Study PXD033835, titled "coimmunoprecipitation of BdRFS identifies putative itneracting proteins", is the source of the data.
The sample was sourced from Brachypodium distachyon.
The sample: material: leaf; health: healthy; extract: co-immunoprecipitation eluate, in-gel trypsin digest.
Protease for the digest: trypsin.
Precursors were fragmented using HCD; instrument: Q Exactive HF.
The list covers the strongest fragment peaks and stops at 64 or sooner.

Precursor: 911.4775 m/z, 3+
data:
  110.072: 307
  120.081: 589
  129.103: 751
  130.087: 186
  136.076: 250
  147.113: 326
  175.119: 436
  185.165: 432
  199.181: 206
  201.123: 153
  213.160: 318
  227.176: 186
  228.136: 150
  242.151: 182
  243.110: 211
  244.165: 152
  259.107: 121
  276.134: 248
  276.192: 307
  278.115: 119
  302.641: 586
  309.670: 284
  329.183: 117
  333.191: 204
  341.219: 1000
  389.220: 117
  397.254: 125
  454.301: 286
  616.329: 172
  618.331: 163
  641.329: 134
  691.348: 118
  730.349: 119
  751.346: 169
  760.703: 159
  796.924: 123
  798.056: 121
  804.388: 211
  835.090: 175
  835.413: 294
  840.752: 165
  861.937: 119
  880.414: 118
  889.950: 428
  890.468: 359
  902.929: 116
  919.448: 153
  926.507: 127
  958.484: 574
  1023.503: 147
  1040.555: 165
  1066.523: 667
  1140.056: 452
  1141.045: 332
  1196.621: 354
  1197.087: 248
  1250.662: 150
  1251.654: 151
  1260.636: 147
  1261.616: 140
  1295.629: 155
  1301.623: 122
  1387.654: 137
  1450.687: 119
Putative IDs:
* LVQLFSEHGEVLNATVVYDRETGR - high
Modifications: none | Monoisotopic mass: 2731.3929 Da | Explained intensity: 47% | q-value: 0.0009 | Protein match: RRM domain-containing protein (LOC100821951, I1I9E3) | Taxon: Brachypodium distachyon | Order taken from the database: L1-V2, S6-E7, G9-E10, V11-D19, R20-E21, T22-G23
Labelled peaks: 110.07 = imm. H, 120.08 = imm. F, 136.08 = imm. Y, 175.12 = y1, 185.17 = a2, 201.12 = int TV, 213.16 = b2, 228.14 = int VQ, 242.15 = int QL, 309.67 = y5++, 333.19 = y3, 341.22 = b3, 389.22 = int QLF, 454.30 = b4, 618.33 = y5, 796.92 = y14++, 840.75 = y22+++, 889.95 = y16++, 958.48 = y17++, 1066.52 = y19++, 1140.06 = y20++, 1260.64 = y22++